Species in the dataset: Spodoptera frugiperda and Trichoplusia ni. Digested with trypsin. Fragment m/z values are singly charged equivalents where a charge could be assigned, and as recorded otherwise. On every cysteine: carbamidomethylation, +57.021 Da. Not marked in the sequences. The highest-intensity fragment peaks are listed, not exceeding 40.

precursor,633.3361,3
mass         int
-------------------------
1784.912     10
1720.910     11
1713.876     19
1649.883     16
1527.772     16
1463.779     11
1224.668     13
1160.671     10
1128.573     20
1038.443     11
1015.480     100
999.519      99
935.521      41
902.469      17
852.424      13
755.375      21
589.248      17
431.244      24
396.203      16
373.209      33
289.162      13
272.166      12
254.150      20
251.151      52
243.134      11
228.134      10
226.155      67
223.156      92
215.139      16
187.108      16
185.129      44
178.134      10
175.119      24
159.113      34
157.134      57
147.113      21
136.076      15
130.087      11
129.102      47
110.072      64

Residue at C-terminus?
Lysine [K].

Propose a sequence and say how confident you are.
LASVESSPKPPLTM[Oxidation]APEK - confident

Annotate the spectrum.
y1 (147.11), y3 (373.21), y3 2+ (187.11), y8 (902.47), y9 (999.52), y11 (1224.67), y14 (1527.77), y16 (1713.88), y17 (1784.91), b2 (185.13), y1-H2O (129.10), y1-NH3 (130.09), y9-CH4SO (935.52), y11-CH4SO (1160.67), y14-CH4SO (1463.78), y16-CH4SO (1649.88), y17-CH4SO (1720.91), b3-H2O (254.15), a2 (157.13)